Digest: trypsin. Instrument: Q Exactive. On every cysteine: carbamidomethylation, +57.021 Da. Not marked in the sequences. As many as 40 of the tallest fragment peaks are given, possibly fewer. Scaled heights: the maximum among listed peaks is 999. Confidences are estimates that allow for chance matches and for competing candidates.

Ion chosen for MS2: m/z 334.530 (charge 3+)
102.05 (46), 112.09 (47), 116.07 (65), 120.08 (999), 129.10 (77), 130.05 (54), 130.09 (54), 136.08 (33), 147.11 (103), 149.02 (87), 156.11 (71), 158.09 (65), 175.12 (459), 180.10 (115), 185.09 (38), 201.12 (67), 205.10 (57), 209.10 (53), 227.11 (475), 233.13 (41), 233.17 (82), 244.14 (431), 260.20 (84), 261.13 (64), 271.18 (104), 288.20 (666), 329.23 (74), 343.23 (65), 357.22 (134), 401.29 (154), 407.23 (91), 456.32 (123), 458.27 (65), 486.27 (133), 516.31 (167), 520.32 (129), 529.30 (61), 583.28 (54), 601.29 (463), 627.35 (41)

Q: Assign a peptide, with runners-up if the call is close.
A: SRIEDIIR
Reliability: 99%
Alternatives: n/a

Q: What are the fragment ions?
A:
  175.12 y1
  288.20 y2
  401.29 y3
  516.31 y4
  244.14 b2
  357.22 b3
  486.27 b4
  601.29 b5
  158.09 y1-NH3
  271.18 y2-NH3
  627.35 y5-H2O
  227.11 b2-NH3
  583.28 b5-H2O
  329.23 a3
  458.27 a4
  112.09 imm R-NH3

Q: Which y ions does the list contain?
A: y1, y2, y3 and y4.

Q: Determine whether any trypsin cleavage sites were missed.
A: The count is 1, after R2.

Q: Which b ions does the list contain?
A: b2, b3, b4 and b5.